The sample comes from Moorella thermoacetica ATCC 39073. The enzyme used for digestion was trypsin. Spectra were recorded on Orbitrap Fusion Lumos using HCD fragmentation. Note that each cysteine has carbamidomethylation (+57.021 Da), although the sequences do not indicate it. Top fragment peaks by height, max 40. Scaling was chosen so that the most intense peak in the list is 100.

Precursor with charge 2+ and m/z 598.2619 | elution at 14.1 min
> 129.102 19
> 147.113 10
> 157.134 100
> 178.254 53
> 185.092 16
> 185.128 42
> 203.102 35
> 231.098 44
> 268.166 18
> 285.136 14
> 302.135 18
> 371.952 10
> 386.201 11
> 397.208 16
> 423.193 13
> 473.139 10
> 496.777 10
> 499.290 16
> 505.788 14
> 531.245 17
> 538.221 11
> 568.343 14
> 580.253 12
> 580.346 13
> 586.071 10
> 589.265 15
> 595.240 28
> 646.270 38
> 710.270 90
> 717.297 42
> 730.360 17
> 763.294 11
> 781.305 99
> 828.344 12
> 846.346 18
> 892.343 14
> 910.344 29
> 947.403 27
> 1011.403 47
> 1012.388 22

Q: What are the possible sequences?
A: ALTEAN[Deamidated]GDM[Oxidation]EK - almost certain, 99%

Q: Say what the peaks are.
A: 129.102 (y1-H2O) | 147.113 (y1) | 157.134 (a2) | 185.128 (b2) | 203.102 (TE-CO internal) | 231.098 (TE internal) | 268.166 (b3-H2O) | 302.135 (TEA internal) | 397.208 (b4-H2O) | 423.193 (y3) | 531.245 (y5-CH4SO) | 538.221 (y4) | 589.265 (precursor-H2O 2+) | 595.240 (y5) | 646.270 (y6-CH4SO) | 710.270 (y6) | 763.294 (y7-H2O) | 781.305 (y7) | 846.346 (y8-CH4SO) | 892.343 (y8-H2O) | 910.344 (y8) | 947.403 (y9-CH4SO) | 1011.403 (y9)

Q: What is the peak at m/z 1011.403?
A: m/z 1011.403 is labelled y9, which refers to the last 9 residues (TEANGDMEK), charge 1+.